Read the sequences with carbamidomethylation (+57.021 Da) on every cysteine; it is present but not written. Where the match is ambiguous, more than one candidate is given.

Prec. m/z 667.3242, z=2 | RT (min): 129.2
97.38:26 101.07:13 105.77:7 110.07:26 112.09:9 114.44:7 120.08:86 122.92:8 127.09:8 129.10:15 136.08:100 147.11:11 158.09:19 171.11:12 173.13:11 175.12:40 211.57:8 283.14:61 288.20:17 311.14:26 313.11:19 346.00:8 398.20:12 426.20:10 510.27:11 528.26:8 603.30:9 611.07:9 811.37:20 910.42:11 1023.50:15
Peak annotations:
112.09 imm(R-17)
120.08 imm(F)
136.08 imm(Y)
158.09 y1-17
175.12 y1
283.14 a2
311.14 b2
510.27 y4
811.37 y7
910.42 y8
1023.50 y9
Proposed sequence: FYLVDADSFTR
Match probability: 99%
Elemental formula: C62H88N14O19
Monoisotopic mass: 1332.6350 Da
Precursor mass error: -0.9 ppm
Explained intensity: 62%
Backbone bonds with an ion: 5 of 10
Protein's organism: Chlamydomonas reinhardtii
Cleavage: one end was not made by the enzyme
Order not fixed by the main ion series: F1-Y2, D5-D7, S8-T10

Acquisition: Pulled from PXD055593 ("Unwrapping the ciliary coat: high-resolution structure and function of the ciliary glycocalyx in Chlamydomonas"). The biological source of the sample is Chlamydomonas reinhardtii. Enzyme used for proteolysis: trypsin. Tandem mass spectra were obtained on Q Exactive HF by means of HCD fragmentation.